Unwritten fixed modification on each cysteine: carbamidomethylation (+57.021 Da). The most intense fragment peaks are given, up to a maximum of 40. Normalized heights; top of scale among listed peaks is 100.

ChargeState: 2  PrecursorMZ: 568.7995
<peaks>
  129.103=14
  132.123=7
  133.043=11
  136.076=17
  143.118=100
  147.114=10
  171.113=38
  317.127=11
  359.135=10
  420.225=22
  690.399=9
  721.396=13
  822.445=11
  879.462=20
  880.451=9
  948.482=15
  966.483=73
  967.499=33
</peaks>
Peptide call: AVSGTTTVSWK
Conf.: 0.99
PTMs: none
Elemental formula: C50H81N13O17
Calculated monoisotopic mass: 1135.5873 Da
Precursor error: -2.5 ppm
Share of listed intensity explained: 75%
Backbone bonds with an ion: 6 of 10
Protein's organism: Aspergillus oryzae
Neutral mass: 1135.584 Da
What each peak is: 129.103 is y1-H2O, 143.118 is a2, 147.114 is y1, 171.113 is b2, 420.225 is y3, 721.396 is y6, 822.445 is y7, 879.462 is y8, 948.482 is y9-H2O, 966.483 is y9

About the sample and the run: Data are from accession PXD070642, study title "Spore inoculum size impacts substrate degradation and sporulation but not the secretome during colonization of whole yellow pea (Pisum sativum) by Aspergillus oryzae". The study's record names Lathyrus oleraceus and Aspergillus oryzae RIB40. Experimental condition: material: aqueous extract of colonized pea; time: 7 days; medium: whole yellow pea (solid-state fermentation). Enzyme: trypsin. Source instrument: Orbitrap Exploris 480.